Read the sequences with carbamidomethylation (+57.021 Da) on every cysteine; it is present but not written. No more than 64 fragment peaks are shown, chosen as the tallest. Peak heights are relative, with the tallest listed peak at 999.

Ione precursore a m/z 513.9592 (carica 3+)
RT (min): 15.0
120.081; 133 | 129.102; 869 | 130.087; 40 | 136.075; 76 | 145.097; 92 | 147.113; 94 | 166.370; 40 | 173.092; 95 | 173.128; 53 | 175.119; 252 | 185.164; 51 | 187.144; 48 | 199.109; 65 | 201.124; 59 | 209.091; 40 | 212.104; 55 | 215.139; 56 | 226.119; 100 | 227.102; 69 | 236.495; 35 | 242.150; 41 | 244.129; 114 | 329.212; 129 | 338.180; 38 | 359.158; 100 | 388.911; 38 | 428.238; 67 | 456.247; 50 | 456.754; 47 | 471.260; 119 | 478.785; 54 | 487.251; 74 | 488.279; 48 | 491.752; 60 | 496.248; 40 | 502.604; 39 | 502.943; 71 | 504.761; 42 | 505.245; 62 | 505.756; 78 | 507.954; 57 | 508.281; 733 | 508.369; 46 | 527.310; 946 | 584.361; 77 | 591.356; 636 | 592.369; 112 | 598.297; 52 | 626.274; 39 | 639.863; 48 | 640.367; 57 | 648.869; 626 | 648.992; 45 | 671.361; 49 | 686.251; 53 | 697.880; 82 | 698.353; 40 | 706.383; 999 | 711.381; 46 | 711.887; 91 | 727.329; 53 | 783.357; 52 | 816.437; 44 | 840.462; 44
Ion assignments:
175.119 y1 +R
329.212 y5^2+
478.785 y8^2+ +VAE
527.310 y9^2+ +P
591.356 y10^2+ +K
648.869 y11^2+ +D
706.383 y12^2+ +D
471.260 y12^3+
244.129 b2 +KD
359.158 b3 +D
487.251 b4 +K
428.238 y3-17
840.462 y7-17
639.863 y11-18^2+
640.367 y11-17^2+
697.880 y12-17^2+
226.119 b2-18
227.102 b2-17
507.954 precursor-18^3+
508.281 precursor-17^3+
456.247 internal-EVIN
Rank 1: KDDKPVAEVINRR
Confidence: very high, 99%
Next best: -
Formula: C65H114N22O21; Share of listed intensity explained: 62%; Backbone bonds with an ion: 7 of 12; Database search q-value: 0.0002; Protein's organism: Caenorhabditis elegans; Precursor neutral mass: 1538.856 Da; Order taken from the database: V6-E8, V9-R12

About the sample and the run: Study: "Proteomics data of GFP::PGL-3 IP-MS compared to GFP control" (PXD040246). Species sampled: Caenorhabditis elegans. Sample conditions: material: embryos; treatment: heat stress (26 °C); extract: GFP-Trap immunoprecipitation. Peptides were produced with trypsin as the protease. MS/MS on Orbitrap Exploris 480, fragmentation by HCD.